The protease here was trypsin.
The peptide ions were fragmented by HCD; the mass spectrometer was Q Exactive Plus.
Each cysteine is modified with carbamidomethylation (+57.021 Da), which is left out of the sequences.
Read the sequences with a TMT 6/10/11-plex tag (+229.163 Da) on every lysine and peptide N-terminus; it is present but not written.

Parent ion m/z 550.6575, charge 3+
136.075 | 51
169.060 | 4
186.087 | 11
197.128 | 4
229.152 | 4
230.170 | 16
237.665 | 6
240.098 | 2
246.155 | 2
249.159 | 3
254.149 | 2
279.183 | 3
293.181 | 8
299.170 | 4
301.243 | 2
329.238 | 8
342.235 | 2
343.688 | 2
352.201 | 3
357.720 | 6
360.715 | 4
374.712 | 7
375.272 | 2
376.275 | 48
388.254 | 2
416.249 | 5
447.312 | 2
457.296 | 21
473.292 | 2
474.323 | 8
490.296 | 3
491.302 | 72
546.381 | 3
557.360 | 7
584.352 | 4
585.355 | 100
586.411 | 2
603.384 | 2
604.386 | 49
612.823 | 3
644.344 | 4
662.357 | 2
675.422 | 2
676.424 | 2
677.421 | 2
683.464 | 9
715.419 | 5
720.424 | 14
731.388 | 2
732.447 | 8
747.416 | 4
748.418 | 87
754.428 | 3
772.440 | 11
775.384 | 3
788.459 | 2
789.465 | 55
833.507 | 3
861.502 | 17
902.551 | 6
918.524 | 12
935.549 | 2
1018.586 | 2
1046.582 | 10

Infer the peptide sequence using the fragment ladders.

The precursor's neutral mass is 1648.951 Da, given m/z 550.6575 and charge 3+.

y series from the C-terminal end, starting value H2O + H+ (19.018):
y1 376.275: +357.257 = K(+229.16)
y2 491.302: +115.027 = D
y3 604.386: +113.084 = L/I
y4 732.447: +128.061 = Q
y5 789.465: +57.018 = G
y6 902.551: +113.086 = L/I
Subtract the last y ion from the whole peptide (MH+): 747.41 = residues left unassigned

b fragments, read from the N-terminus, starting with one proton (1.007):
b1 329.238: +328.231 = V with the terminal +229.16
b2 457.296: +128.058 = Q
b3 585.355: +128.059 = Q
b4 748.418: +163.063 = Y
b5 861.502: +113.084 = L/I
b6 918.524: +57.022 = G
b7 1046.582: +128.058 = Q
From: last b ion; to: whole peptide (MH+ - H2O); difference: 585.37 = residues left unassigned

The spectrum is assigned to VQQYIGQLDK, calculated mass 1648.955 Da. Caveat: nothing in these steps tells L from I.

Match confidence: 0.99
Labelled peaks:
585.355  b3
748.418  b4
491.302  y2
789.465  y5
136.075  imm(Y)
604.386  y3
376.275  y1
457.296  b2
861.502  b5
230.170  whole tag
720.424  a4
918.524  b6
186.087  int(GQ)
772.440  y5-NH3
1046.582  b7
732.447  y4
329.238  b1
557.360  a3
902.551  y6
357.720  y4-H2O^2+
715.419  y4-NH3
299.170  int(IGQ)
833.507  a5
1018.586  a7
731.388  b4-NH3
301.243  a1
473.292  y2-H2O
246.155  y2^2+